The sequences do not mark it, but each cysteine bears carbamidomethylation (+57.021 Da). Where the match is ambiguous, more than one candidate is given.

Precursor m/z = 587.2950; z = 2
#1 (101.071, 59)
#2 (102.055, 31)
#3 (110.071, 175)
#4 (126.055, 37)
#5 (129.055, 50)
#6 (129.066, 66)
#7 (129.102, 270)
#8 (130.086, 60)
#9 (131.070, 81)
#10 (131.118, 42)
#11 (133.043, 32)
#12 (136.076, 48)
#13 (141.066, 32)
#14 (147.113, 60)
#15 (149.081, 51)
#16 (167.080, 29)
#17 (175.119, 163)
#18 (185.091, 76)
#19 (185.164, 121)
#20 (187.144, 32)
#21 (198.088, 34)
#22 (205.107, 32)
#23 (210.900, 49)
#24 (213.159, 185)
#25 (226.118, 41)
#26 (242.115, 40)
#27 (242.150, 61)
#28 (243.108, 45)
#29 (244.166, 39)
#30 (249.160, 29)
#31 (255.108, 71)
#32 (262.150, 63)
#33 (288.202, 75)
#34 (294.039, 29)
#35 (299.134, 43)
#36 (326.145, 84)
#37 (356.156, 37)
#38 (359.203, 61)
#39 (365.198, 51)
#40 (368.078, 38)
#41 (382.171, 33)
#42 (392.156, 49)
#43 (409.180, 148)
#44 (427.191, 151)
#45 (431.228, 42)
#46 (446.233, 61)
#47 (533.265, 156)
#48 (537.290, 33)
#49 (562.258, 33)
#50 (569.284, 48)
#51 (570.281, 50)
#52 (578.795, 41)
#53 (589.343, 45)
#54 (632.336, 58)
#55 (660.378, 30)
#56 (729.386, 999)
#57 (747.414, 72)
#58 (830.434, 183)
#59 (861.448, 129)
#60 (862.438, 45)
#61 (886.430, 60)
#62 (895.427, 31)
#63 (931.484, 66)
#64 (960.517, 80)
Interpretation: AGGGTTPVSSPSR (0.99)
Modified residues: none
Molecular formula: C47H80N16O19
Precursor error: -2.7 ppm
Intensity explained: 45%
Cleavages seen: 10 of 12
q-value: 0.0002
Protein: Microtubule cross-linking factor 1 (Mtcl1, Q3UHU5)
Protein positions: 1664-1676
Precursor neutral mass: 1172.575 Da
Order not fixed by the main ion series: A1-G2
Fragment matches:
729.386  y7+
830.434  y8+
175.119  y1+
533.265  y5+
427.191  b6-H2O+
326.145  b5-H2O+
185.091  internal SP
129.066  b2+
931.484  y9+
262.150  y2+
446.233  y4+
359.203  y3+
101.071  a2+
632.336  y6+
365.198  y7++
243.108  b4+
167.080  internal SP-H2O

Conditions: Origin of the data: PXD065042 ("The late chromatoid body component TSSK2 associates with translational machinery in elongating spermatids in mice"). The sample is from Mus musculus. Protein digestion was performed with trypsin. Setup: Q Exactive HF, HCD.